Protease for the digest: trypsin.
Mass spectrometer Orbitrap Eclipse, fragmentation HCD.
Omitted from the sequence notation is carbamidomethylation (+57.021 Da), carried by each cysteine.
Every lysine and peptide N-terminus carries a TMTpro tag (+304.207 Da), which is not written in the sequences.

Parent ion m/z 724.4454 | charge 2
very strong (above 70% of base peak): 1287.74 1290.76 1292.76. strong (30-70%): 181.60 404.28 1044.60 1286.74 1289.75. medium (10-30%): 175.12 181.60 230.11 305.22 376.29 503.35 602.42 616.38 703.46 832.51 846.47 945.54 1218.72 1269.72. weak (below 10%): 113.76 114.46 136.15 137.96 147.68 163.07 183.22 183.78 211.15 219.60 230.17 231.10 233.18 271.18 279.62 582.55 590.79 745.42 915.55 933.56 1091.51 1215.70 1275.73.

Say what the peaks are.
175.12	y(1) +R
616.38	y(5)
745.42	y(6) +E
846.47	y(7) +T
945.54	y(8) +V
1044.60	y(9) +V
404.28	b(1) +V
503.35	b(2) +V
602.42	b(3) +V
703.46	b(4) +T
832.51	b(5) +E
933.56	b(6) +T
271.18	y(2)-NH3
915.55	b(6)-H2O
376.29	a(1)
305.22	tag ion

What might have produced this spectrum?
VVVTETQVIR
Probability correct: 0.99

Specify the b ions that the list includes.
b1, b2, b3, b4, b5 and b6.

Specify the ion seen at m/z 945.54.
That peak, m/z 945.54, is y(8): the last 8 residues (VTETQVIR), charge 1+.